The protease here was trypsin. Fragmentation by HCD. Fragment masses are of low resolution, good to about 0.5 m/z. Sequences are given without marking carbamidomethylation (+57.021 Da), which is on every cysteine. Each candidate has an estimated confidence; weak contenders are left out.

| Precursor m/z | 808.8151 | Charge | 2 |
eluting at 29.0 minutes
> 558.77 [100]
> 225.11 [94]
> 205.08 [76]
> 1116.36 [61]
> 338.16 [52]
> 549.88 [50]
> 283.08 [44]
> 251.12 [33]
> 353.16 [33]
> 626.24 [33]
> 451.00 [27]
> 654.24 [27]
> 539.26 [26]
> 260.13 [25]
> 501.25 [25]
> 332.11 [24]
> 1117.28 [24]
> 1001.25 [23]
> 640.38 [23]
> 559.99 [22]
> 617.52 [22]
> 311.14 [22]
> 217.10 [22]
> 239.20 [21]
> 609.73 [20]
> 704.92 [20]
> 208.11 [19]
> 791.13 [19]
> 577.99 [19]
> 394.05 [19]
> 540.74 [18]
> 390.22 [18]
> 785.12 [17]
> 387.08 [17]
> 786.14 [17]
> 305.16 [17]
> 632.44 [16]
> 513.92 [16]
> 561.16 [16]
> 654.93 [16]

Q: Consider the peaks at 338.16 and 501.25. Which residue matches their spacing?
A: The residue mass of tyrosine (Y) is 163.06, which matches the gap of 163.09.

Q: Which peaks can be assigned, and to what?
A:
y3 +FGD: 338.16
y4 +Y: 501.25
b2 +SH: 225.11
b3 +K: 353.16
b5 +GE: 539.26
b6 +D: 654.24
b9 +MTD: 1001.25
b10 +D: 1116.36
b10^2+: 558.77
b11^2+ +Y: 640.38
a6: 626.24
b10 M+1: 1117.28

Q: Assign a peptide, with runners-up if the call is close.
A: SHKGEDMTDDYFGD
Confidence in the match: 0.99

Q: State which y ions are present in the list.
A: y3 and y4.

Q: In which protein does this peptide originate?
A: Toxin YqcG (yqcG, P45942), residues 518 to 531.